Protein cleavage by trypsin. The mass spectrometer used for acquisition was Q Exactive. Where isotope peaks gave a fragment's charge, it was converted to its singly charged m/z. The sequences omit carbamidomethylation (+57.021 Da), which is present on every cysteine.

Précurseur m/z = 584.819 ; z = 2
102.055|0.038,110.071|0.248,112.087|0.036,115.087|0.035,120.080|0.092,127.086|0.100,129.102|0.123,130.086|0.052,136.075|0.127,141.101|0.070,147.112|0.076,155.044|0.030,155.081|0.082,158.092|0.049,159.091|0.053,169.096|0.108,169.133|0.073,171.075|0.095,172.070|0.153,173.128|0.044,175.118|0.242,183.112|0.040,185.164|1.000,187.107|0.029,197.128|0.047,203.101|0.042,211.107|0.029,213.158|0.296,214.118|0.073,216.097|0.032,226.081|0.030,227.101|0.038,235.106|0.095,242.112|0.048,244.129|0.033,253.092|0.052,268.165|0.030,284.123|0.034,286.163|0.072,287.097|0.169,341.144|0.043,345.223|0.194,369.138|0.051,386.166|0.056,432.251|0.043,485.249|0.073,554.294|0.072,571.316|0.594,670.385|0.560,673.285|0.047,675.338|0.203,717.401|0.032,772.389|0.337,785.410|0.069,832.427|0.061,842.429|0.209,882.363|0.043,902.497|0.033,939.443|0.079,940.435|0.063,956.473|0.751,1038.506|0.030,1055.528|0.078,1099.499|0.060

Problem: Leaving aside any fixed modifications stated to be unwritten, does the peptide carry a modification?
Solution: No, none to report.

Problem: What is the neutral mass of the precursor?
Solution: The m/z less the proton mass (1.00728), all multiplied by 2, is 1167.623 Da.

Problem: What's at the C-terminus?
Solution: The residue is arginine (R).

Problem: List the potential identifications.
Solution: IVNGDVPEGLR (high)

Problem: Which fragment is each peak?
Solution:
- immonium E, 102.055
- immonium R-NH3, 112.087
- y_1-NH3, 158.092
- int. VP-CO, 169.133
- int. NG, 172.070
- y_1, 175.118
- a_2, 185.164
- int. VP, 197.128
- b_2, 213.158
- int. VN, 214.118
- int. PE, 227.101
- int. PEG, 284.123
- y_5^2+, 286.163
- int. NGD, 287.097
- y_3, 345.223
- int. VNGD, 386.166
- y_5-NH3, 554.294
- y_5, 571.316
- y_6, 670.385
- y_7, 785.410
- y_8, 842.429
- y_9-NH3, 939.443
- y_9, 956.473
- y_10-NH3, 1038.506

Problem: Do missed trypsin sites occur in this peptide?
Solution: No, none.

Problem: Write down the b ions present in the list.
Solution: b2.

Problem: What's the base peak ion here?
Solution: m/z: 185.164 | Ion: a_2 | Description: the first 2 residues (IV), charge 1+, minus CO

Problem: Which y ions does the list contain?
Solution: y1, y3, y5, y6, y7, y8 and y9.